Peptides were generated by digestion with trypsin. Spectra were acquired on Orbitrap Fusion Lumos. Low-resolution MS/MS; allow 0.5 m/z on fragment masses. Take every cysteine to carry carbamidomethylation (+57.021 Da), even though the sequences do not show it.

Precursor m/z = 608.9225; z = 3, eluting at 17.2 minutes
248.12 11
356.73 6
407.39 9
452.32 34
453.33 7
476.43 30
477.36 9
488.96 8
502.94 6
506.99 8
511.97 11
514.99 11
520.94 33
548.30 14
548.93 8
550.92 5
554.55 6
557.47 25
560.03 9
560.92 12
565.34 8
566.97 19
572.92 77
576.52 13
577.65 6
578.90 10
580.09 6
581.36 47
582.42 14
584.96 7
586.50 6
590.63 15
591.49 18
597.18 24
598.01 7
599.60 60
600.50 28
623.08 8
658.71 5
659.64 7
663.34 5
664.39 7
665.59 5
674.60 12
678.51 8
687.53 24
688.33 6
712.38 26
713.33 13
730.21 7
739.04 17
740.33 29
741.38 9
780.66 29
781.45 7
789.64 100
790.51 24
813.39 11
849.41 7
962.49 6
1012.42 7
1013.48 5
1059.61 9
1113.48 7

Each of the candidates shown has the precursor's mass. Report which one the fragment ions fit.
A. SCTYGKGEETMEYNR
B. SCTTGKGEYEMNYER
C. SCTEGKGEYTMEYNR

C (SCTEGKGEYTMEYNR). Matched b and y ion counts: 16 for A, 14 for B and 19 for C.

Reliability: very high
Fragment annotation: 248.12 [b2]; 356.73 [y5²⁺]; 407.39 [y6²⁺]; 452.32 [y3]; 453.33 [y3 isotope]; 488.96 [y7²⁺]; 506.99 [b9²⁺]; 548.30 [b10-H2O²⁺]; 557.47 [b10²⁺]; 572.92 [y9-H2O²⁺]; 581.36 [y4]; 582.42 [y4 isotope]; 623.08 [b11²⁺]; 663.34 [b6]; 674.60 [y11²⁺]; 678.51 [b12-H2O²⁺]; 687.53 [b12²⁺]; 712.38 [y5]; 713.33 [y5 isotope]; 739.04 [y12²⁺]; 789.64 [y13²⁺]; 813.39 [y6]; 849.41 [b8]; 1012.42 [b9]; 1013.48 [b9 isotope]; 1113.48 [b10]